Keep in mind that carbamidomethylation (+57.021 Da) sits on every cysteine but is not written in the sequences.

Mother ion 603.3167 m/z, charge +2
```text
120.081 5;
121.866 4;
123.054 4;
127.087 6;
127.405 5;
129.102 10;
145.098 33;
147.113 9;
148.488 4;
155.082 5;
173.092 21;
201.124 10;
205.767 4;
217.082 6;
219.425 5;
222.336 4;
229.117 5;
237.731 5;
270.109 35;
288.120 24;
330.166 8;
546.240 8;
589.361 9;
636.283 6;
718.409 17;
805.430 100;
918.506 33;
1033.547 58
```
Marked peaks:
mz,ion
129.102,y(1)-H2O
145.098,a(2)
147.113,y(1)
155.082,b(2)-H2O
173.092,b(2)
201.124,int(LS)
217.082,int(TD)
229.117,int(DL)
270.109,b(3)-H2O
288.120,b(3)
330.166,int(TDL)
589.361,y(5)
718.409,y(6)
805.430,y(7)
918.506,y(8)
1033.547,y(9)
Best match: ATDLSETEVLK (confident, 99%)
PTMs: none
Backbone bonds with an ion: 6 of 10
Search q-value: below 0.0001
From protein: Integrin alpha-PS4-like isoform X1 (LOC113497504, A0A7E5VXN6)
Position in protein: 819-829
Organism: Trichoplusia ni
Observed mass: 1204.619 Da
Order not fixed by the main ion series: A1-T2, T7-L10

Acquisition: Organisms in this study: Spodoptera frugiperda and Trichoplusia ni. Protease for the digest: trypsin. Fragments with a clear isotope pattern were recalculated as singly charged ions.